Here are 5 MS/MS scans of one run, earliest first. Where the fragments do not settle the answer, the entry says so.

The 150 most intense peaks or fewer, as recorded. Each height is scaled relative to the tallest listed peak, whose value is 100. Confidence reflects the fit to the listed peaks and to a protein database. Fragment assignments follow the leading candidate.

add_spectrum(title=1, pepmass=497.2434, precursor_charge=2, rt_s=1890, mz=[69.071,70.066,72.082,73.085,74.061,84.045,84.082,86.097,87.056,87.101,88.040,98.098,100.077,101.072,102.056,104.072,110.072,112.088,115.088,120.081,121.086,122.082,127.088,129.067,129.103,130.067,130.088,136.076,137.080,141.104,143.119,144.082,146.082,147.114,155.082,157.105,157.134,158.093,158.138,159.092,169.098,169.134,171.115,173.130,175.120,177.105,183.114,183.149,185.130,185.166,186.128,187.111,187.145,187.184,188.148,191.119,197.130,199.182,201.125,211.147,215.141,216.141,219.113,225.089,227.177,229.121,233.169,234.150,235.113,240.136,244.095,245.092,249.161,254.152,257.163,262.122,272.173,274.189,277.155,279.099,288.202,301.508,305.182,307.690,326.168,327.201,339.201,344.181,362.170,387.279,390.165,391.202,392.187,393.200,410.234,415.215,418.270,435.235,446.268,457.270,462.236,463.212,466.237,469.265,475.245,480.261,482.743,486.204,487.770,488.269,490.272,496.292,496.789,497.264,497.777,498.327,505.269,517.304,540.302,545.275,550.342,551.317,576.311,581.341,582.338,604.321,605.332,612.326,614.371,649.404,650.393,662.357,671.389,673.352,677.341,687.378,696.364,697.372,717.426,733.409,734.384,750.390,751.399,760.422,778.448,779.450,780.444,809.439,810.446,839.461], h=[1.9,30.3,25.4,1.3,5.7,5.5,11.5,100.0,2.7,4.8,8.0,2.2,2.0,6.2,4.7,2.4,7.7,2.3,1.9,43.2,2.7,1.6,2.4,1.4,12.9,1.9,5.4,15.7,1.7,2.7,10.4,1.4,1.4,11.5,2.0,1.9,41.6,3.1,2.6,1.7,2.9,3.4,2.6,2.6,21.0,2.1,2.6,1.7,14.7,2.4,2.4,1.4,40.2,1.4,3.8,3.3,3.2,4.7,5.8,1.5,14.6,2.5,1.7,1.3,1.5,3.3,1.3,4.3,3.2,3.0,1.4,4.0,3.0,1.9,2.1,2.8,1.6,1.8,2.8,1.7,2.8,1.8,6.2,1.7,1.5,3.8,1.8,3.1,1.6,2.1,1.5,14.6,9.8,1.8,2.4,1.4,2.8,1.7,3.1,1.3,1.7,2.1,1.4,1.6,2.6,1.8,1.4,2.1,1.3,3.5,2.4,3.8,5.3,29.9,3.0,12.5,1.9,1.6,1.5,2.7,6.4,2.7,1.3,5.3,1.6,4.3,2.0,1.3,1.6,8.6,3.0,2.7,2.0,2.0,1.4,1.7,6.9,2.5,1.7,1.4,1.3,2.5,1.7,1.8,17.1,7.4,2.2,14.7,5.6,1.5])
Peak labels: [(147.11, "y1"), (391.20, "y3"), (490.27, "y4"), (604.32, "y5"), (390.17, "b3"), (129.10, "y1-H2O"), (130.09, "y1-NH3"), (327.20, "y3-CH4SO"), (687.38, "y6-CH4SO"), (225.09, "b2-H2O"), (486.20, "b4-H2O"), (100.08, "a1"), (362.17, "a3"), (70.07, "imm P"), (72.08, "imm V"), (84.08, "imm K-NH3"), (87.06, "imm N"), (88.04, "imm D"), (120.08, "imm F"), (73.09, "imm V isotope"), (121.09, "imm F isotope")]
Candidate sequences: {"(fo)-VDFNVPM(ox)K": "30%", "(fo)-VDFNVP(ox)MK": "10%", "something else": "60%"}

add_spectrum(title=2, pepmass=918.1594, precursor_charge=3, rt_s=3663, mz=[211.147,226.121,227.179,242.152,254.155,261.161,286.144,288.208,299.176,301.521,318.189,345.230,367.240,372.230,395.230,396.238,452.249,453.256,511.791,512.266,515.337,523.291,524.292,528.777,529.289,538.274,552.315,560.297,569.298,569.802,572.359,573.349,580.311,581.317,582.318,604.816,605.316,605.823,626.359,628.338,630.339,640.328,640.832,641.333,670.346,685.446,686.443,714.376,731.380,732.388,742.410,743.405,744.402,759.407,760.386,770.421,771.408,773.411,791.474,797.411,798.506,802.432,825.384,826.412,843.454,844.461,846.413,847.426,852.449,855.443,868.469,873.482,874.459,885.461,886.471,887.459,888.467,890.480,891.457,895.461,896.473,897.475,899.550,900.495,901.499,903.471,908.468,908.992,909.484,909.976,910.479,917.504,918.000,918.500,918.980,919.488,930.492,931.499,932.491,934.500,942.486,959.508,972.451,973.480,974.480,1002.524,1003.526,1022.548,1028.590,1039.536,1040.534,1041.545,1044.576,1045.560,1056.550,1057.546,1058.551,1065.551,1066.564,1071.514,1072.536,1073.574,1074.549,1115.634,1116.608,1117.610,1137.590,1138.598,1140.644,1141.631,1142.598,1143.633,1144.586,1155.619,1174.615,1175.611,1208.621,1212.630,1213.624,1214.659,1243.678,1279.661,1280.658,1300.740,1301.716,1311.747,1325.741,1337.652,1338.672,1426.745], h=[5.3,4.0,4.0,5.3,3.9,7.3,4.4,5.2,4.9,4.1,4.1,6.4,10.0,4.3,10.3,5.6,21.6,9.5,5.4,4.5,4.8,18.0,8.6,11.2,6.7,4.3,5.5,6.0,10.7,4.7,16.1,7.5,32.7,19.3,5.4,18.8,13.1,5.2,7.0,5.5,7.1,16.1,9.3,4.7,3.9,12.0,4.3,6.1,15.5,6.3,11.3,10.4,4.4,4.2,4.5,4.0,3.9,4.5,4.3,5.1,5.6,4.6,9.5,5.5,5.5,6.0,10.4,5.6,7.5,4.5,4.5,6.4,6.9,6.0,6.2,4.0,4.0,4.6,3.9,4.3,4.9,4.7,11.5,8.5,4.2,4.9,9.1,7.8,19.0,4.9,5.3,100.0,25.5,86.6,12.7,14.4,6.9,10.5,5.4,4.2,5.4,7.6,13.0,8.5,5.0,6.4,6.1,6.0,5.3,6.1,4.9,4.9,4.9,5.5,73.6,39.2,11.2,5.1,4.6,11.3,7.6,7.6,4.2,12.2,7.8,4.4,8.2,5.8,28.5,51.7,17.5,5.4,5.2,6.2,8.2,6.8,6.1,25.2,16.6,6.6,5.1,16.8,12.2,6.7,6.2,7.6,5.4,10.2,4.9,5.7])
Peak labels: [(211.15, "b2"), (626.36, "b6"), (852.45, "b8"), (909.48, "b9"), (1022.55, "b10"), (1137.59, "b11"), (1208.62, "b12"), (1279.66, "b13"), (1426.75, "b14"), (1039.54, "y10-H2O"), (942.49, "y19-NH3++"), (891.46, "b9-H2O"), (910.48, "b9 isotope"), (1040.53, "y10-H2O isotope"), (1041.55, "y10-H2O 2nd isotope"), (1138.60, "b11 isotope"), (1280.66, "b13 isotope")]
Candidate sequences: {"LPVQTSPEGLDAAFIGVPLDTGTSNRP": "65%", "something else": "35%"}

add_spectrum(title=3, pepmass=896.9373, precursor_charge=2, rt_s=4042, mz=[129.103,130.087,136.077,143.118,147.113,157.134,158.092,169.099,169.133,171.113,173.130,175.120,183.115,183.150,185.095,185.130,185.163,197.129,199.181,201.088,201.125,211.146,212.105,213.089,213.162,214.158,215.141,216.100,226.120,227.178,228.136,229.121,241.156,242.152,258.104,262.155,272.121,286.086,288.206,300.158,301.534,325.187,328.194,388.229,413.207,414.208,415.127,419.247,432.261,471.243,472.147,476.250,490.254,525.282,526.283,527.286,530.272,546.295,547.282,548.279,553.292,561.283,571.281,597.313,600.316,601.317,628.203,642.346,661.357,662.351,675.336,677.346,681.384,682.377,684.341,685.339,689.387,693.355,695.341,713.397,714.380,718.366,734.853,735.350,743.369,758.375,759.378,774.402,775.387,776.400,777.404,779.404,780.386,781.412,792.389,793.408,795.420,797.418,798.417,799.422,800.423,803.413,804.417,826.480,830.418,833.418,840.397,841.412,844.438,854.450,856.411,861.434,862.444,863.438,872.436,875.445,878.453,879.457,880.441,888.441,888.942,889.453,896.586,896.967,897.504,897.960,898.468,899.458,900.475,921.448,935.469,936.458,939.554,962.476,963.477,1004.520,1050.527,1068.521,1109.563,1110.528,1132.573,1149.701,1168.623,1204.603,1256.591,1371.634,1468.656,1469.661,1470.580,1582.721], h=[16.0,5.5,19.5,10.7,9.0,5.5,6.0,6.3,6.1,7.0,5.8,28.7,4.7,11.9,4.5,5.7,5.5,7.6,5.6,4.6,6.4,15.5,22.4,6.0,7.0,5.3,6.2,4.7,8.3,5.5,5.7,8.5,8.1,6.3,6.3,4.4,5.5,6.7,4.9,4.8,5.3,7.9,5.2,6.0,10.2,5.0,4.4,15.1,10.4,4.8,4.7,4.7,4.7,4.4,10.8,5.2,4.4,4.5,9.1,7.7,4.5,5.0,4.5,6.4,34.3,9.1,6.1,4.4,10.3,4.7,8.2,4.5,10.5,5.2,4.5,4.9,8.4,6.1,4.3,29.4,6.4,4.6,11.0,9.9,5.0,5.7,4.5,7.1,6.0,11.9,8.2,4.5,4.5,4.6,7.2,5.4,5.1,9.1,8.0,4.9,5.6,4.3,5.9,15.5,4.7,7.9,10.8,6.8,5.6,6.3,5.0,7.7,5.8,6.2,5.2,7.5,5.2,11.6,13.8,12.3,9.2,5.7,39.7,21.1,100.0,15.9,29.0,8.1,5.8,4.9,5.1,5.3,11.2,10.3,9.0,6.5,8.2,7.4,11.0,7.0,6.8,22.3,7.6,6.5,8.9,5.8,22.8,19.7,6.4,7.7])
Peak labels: [(175.12, "y1"), (419.25, "y3"), (661.36, "y5"), (776.40, "y6"), (962.48, "y7"), (1256.59, "y9"), (1371.63, "y10"), (1468.66, "y11"), (734.85, "y11++"), (1582.72, "y12"), (840.40, "y13++"), (211.15, "b2"), (325.19, "b3"), (684.34, "b6"), (158.09, "y1-NH3"), (530.27, "y4-H2O"), (758.38, "y6-H2O"), (183.15, "a2"), (888.44, "prec-NH3++"), (735.35, "y11++ isotope"), (759.38, "y6-H2O isotope"), (777.40, "y6 isotope"), (888.94, "prec-NH3++ isotope"), (963.48, "y7 isotope"), (1469.66, "y11 isotope")]
Candidate sequences: {"IPNPDFFE(cam)DLEPFR": "35%", "IPNPDFFEDLE(cam)PFR": "25%", "IPNPDFFED(cam)LEPFR": "15%", "something else": "25%"}

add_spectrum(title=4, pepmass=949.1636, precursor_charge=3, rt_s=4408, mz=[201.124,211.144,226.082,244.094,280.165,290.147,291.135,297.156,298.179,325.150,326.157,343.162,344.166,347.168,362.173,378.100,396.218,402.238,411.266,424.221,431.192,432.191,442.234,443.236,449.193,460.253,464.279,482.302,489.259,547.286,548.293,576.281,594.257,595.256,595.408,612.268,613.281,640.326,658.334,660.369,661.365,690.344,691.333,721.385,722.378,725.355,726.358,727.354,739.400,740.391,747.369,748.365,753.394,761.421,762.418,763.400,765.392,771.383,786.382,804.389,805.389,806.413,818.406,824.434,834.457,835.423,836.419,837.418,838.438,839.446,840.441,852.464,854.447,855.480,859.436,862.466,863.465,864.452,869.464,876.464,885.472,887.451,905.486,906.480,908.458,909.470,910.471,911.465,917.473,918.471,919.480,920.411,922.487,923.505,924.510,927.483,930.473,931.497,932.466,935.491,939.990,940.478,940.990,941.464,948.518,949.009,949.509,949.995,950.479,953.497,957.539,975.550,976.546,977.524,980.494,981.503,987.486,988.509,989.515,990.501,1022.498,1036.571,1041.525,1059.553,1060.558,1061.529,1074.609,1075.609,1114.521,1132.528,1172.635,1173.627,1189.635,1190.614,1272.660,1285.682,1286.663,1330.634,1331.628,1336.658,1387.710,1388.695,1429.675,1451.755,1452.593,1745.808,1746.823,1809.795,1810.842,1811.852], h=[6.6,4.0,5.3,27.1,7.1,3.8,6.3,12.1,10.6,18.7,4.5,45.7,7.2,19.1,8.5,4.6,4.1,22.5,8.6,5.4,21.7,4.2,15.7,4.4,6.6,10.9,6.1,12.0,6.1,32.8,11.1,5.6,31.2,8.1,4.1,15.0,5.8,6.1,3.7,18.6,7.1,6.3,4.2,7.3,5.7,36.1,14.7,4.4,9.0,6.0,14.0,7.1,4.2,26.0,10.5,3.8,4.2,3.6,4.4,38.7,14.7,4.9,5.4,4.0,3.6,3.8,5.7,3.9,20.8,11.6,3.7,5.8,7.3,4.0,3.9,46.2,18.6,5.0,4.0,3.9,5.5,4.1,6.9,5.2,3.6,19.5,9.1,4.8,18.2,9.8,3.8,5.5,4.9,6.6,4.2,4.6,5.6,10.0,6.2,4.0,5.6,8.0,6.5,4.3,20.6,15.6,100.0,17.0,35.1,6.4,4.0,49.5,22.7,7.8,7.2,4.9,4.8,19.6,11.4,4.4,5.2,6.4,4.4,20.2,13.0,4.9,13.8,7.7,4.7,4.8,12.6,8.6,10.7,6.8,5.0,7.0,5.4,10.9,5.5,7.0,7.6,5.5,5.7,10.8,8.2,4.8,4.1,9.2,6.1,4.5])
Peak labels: [(290.15, "y2"), (347.17, "y3"), (460.25, "y4"), (547.29, "y5"), (660.37, "y6"), (761.42, "y7"), (862.47, "y8"), (975.55, "y9"), (1074.61, "y10"), (244.09, "b2"), (343.16, "b3"), (442.23, "b4"), (640.33, "b6"), (739.40, "b7"), (957.54, "y9-H2O"), (1387.71, "y13-CH4SO"), (226.08, "b2-H2O"), (325.15, "b3-H2O"), (424.22, "b4-H2O"), (721.39, "b7-H2O"), (722.38, "b7-NH3"), (280.17, "VPT-H2O internal"), (298.18, "VPT internal"), (378.10, "DM(ox)D internal"), (482.30, "PTVLA internal"), (326.16, "b3-H2O isotope"), (344.17, "b3 isotope"), (443.24, "b4 isotope"), (548.29, "y5 isotope"), (762.42, "y7 isotope"), (863.47, "y8 isotope"), (976.55, "y9 isotope"), (1075.61, "y10 isotope")]
Candidate sequences: {"Q(deam)NVVPTVLALGSDVDM(ox)DVLTTLSLGDR": "95%"}

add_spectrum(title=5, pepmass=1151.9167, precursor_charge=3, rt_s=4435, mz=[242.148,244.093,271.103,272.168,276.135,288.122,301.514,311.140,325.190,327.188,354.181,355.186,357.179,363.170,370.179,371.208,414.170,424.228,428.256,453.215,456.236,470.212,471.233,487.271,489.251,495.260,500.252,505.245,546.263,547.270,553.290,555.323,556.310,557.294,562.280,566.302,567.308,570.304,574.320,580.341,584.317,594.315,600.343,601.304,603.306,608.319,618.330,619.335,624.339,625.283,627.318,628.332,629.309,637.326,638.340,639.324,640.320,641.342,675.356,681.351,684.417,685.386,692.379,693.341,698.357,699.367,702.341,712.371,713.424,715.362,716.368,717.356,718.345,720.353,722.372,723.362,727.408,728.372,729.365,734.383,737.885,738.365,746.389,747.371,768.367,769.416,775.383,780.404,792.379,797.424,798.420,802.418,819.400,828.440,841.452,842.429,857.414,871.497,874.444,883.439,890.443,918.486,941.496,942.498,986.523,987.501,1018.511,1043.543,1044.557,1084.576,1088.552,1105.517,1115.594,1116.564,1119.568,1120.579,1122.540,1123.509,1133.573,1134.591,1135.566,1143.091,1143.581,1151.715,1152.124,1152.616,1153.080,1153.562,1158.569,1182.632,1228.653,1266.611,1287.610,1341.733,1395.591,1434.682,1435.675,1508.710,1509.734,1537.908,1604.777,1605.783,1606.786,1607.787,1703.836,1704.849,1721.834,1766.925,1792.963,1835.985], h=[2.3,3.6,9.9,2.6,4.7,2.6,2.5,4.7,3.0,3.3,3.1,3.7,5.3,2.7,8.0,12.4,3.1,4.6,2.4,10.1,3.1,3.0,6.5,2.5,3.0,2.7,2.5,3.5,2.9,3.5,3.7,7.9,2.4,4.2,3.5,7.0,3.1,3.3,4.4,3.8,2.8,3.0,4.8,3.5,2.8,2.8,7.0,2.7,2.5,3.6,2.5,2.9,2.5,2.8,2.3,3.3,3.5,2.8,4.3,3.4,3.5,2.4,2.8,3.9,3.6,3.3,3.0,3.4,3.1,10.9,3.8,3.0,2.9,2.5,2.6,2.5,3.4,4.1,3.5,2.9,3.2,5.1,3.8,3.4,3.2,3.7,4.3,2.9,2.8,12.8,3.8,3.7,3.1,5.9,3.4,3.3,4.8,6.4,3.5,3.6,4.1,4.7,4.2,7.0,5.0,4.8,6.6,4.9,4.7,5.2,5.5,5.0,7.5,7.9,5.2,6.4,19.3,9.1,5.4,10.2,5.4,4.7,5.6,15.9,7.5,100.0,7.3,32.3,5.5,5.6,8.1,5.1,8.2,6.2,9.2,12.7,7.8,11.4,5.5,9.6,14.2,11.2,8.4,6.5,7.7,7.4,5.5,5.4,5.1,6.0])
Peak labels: no ion series assigned
Candidate sequences: not identified

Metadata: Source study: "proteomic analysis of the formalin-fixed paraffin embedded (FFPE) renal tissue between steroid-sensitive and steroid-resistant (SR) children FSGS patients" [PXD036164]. The biological source of the sample is Homo sapiens. Conditions of this sample: material: kidney biopsy, formalin-fixed paraffin-embedded; clinical group: focal segmental glomerulosclerosis (children). Digest: trypsin. For these measurements the instrument was Q Exactive HF and fragmentation was done by HCD.